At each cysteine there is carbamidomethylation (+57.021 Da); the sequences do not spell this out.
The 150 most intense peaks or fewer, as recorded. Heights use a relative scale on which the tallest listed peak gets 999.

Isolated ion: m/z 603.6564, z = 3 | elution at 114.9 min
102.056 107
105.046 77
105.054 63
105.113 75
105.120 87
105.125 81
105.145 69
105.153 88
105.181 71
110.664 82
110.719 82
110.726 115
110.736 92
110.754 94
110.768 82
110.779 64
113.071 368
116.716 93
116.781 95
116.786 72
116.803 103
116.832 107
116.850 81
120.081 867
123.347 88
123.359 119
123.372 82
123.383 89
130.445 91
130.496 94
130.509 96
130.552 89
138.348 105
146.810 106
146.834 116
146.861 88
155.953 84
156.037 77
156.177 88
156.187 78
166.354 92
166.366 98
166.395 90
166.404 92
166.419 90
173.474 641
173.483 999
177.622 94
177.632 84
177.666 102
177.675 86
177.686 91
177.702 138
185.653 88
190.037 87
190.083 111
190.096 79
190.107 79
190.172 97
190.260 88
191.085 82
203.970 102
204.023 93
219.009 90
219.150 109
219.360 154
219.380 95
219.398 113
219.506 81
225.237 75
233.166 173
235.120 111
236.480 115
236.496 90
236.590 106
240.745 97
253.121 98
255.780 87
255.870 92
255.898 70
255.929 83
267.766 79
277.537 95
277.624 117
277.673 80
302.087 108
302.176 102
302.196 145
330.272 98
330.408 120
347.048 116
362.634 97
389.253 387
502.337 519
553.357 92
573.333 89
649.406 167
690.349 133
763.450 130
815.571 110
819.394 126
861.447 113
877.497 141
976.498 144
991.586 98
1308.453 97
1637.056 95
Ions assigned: imm. E (102.056), imm. F (120.081), a2 (233.166), b3 (389.253), y4 (502.337), y5 (649.406), b6 (690.349), y6 (763.450), b7 (819.394), y7 (877.497)
Sequence: FIKDDAELNNFLLTR [0.99]
PTMs: none
Calculated mass: 1807.9468 Da
Explained intensity: 20%
Species: Nitratidesulfovibrio vulgaris
Measured neutral mass: 1807.947 Da
Order not shown by the fragments: F1-K3, D4-A6, L12-R15

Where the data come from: Sample: Nitratidesulfovibrio vulgaris str. Hildenborough. Sample conditions: strain: Hildenborough DSM 644; material: whole cell pellet; treatment: no sulfamethoxazole; dose: 0 µM; medium: hydrogen, acetate, sulfate; time: day 31, late stationary phase; extract: tryptic digest of crude extract. Enzyme used for proteolysis: trypsin. The spectra come from Orbitrap Fusion, and fragmentation was by HCD.